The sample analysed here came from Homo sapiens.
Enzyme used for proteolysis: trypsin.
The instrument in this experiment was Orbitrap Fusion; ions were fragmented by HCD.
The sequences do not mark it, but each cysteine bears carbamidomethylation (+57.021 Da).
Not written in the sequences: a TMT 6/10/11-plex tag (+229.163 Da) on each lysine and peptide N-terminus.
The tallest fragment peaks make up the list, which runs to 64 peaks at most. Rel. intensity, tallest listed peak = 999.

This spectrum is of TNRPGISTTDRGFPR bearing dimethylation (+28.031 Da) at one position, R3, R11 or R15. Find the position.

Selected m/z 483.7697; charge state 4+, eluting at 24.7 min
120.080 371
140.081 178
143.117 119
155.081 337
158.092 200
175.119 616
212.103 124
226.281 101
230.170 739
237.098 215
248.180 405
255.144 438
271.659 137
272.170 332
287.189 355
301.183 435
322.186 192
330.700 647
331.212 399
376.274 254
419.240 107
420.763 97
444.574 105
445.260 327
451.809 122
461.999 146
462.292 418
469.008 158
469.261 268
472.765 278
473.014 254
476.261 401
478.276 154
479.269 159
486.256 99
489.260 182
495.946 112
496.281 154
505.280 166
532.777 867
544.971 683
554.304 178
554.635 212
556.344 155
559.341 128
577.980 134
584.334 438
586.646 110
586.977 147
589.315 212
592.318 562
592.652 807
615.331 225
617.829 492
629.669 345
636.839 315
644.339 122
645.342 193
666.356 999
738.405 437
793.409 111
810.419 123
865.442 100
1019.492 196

Evidence: y1 at 175.119, y2 at 272.170 and y4 at 476.261. Fits R11. Does not fit R15. The evidence from y5^2 at 330.700, y9^2 at 532.777 and y12^2 at 666.356 fits R11 and not R3. site: R11 | peptide: TNRPGISTTDR(+28.03)GFPR.

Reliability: strong
Annotated peaks: 175.119 is y1 | 272.170 is y2 | 419.240 is y3 | 476.261 is y4 | 330.700 is y5^2 | 489.260 is y8^2 | 532.777 is y9^2 | 589.315 is y10^2 | 617.829 is y11^2 | 666.356 is y12^2 | 444.574 is y12^3 | 445.260 is b2 | 301.183 is b3^2 | 478.276 is b7^2 | 636.839 is b10^2 | 505.280 is b12^3 | 554.304 is b13^3 | 158.092 is y1-NH3 | 255.144 is y2-NH3 | 322.186 is y5-NH3^2 | 584.334 is b3-NH3 | 738.405 is b5-NH3 | 479.269 is precursor-H2O^4 | 155.081 is internal PG | 120.080 is F immonium | 230.170 is whole tag | 554.635 is b13^3 iso1